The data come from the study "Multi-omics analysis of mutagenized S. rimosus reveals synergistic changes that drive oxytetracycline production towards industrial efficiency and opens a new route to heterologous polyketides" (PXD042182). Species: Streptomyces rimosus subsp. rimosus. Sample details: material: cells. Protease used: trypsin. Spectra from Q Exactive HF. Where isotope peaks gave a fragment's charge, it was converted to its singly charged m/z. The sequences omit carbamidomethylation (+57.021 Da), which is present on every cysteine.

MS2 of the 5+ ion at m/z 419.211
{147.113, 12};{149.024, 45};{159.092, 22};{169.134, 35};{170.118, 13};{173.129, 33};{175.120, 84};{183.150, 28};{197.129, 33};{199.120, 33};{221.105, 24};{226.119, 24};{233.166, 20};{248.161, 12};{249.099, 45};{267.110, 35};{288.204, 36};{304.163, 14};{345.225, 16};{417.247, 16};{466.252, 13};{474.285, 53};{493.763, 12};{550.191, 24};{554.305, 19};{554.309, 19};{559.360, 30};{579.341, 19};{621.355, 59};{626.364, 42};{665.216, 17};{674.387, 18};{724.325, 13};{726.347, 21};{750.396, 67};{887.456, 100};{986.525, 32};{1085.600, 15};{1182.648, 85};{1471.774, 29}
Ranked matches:
1. VEHGEDDKPVVHEFWLR - confident, 99%
Mods: none
Bond coverage: 9 of 16
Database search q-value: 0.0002
Protein match: Putative restriction endonuclease domain-containing protein (SRIMR7_21880, A0ABY3Z3B2)
Protein's organism: Streptomyces rimosus
Measured neutral mass: 2091.019 Da
Peaks accounted for: 159.092 imm W | 169.134 int. PV-28 | 175.120 y1 | 197.129 int. PV | 249.099 int. EH-18 | 267.110 int. EH | 288.204 y2 | 474.285 y3 | 493.763 y7^2+ | 621.355 y4 | 750.396 y5 | 887.456 y6 | 986.525 y7 | 1085.600 y8 | 1182.648 y9